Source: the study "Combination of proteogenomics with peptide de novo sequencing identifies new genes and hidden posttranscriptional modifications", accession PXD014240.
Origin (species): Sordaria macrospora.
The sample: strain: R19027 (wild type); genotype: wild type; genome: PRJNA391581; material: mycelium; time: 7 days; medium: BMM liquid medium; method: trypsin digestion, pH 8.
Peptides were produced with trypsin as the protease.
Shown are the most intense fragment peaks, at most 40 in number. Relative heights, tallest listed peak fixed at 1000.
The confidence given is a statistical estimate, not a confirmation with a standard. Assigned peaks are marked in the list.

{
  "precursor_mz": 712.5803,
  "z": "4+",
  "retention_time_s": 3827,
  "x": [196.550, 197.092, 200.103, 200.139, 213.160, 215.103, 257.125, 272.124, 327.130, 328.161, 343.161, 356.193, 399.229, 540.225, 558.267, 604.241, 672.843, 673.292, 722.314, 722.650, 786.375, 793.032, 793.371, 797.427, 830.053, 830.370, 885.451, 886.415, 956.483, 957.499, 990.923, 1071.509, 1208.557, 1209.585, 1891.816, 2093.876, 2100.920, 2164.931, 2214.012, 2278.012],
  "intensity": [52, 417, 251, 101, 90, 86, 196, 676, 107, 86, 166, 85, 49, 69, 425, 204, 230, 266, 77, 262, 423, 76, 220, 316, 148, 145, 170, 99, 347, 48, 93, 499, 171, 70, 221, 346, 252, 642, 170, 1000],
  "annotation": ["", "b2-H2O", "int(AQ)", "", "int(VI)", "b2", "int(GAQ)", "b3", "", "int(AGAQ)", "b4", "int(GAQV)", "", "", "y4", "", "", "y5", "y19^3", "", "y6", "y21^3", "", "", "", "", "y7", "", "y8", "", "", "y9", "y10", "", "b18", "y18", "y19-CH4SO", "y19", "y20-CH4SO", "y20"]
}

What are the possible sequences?
(+42.01)-TAGAQVIANSGHDDM(+15.99)IHDAVLDYYGR 0.99

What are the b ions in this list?
b2, b3, b4 and b18.

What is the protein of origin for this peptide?
Protein transport protein SEC13 (SMACR_00646, A0A8S8ZSZ9), residues 2 to 27.